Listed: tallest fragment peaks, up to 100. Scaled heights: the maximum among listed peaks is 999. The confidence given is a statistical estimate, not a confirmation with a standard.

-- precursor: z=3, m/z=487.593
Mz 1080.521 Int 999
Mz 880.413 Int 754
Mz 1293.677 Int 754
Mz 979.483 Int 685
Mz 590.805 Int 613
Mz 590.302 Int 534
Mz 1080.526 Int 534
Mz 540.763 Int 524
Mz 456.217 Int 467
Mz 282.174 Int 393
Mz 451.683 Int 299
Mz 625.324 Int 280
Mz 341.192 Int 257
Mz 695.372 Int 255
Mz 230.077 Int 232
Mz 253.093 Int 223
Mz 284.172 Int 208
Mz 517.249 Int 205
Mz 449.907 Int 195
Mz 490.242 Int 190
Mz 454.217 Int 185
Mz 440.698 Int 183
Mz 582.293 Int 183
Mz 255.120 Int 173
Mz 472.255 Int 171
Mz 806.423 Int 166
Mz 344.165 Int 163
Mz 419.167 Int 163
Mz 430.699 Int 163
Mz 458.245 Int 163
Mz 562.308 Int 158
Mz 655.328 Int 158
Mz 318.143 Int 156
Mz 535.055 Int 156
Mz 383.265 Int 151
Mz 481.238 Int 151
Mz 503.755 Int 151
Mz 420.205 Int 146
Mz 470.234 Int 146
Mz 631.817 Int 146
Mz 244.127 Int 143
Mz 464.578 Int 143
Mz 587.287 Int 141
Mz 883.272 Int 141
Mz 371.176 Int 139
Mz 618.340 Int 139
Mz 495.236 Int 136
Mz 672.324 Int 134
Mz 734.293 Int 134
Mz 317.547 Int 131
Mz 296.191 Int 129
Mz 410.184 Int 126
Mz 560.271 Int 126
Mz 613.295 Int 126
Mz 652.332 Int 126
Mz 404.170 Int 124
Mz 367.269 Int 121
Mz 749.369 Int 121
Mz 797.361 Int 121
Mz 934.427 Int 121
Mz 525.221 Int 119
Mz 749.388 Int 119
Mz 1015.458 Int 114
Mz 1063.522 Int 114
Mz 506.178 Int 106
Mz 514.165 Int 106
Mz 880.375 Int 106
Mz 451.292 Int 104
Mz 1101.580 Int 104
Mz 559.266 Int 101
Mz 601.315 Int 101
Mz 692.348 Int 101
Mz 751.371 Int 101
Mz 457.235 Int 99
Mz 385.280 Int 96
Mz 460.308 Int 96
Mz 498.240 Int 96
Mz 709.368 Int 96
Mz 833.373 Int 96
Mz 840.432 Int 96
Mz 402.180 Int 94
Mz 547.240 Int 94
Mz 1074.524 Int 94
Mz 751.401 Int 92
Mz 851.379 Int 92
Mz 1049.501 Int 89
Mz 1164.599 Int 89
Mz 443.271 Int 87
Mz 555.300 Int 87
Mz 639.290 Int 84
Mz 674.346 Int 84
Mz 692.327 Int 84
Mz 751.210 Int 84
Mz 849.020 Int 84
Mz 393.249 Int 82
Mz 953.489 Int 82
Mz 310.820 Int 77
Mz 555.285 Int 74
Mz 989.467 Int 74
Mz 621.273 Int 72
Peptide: APIVTVMGHVDHGK (99%)
Molecular formula: C64H105N19O18S
Calculated mass: 1459.7606 Da
Intensity explained: 29%
Bond coverage: 10 of 13
Source protein: Translation initiation factor IF-2 (infB, A5FJF9)
Position in protein: 456-469
Organism: Flavobacterium johnsoniae
Observed mass: 1459.757 Da
Matched peaks: 341.19 y3, 456.22 y4, 481.24 y9-H2O(2+), 490.24 y9(2+), 540.76 y10(2+), 555.29 y5, 590.30 y11(2+), 590.81 y11(2+) iso1, 674.35 y6-H2O, 692.35 y6, 695.37 y13(2+), 749.37 y7, 880.41 y8, 979.48 y9, 1080.53 y10

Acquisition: The material is from Flavobacterium johnsoniae. Experimental condition: medium: CYE medium. Cleavage enzyme: trypsin. Tandem mass spectra were obtained on timsTOF Pro.